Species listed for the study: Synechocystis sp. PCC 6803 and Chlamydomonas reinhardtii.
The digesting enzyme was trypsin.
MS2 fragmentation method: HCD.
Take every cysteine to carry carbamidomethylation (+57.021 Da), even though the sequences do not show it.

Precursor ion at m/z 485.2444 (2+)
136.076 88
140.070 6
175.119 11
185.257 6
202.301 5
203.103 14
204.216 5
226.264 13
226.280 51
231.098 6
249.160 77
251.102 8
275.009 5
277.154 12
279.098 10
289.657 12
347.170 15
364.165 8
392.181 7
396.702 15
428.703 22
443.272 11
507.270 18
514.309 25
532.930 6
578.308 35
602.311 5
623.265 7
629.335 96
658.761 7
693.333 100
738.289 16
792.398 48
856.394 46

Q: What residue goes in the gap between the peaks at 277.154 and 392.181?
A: Delta = 115.027; match: aspartate (D) (residue mass 115.027).

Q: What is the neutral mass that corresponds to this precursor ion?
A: With 1.00728 as the proton mass, (m/z − 1.00728) × 2 = 968.474 Da.

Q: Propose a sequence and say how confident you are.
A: IYDAGM[+15.9949]KR
Estimated probability: 0.99

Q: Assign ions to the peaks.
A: imm. Y = 136.076 | y1 = 175.119 | a2 = 249.160 | internal YD-CO = 251.102 | b2 = 277.154 | internal YD = 279.098 | y5^2+ = 289.657 | y6^2+ = 347.170 | b3 = 392.181 | y7-CH4SO^2+ = 396.702 | y7^2+ = 428.703 | y4-CH4SO = 443.272 | y4 = 507.270 | y5-CH4SO = 514.309 | y5 = 578.308 | y6-CH4SO = 629.335 | y6 = 693.333 | y7-CH4SO = 792.398 | y7 = 856.394

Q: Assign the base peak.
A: m/z 693.333, ion y6, the last 6 residues (DAGMKR), charge 1+.

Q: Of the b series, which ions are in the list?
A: b2 and b3.

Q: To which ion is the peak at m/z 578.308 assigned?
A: For m/z 578.308, the assignment is y5: the last 5 residues (AGMKR), charge 1+.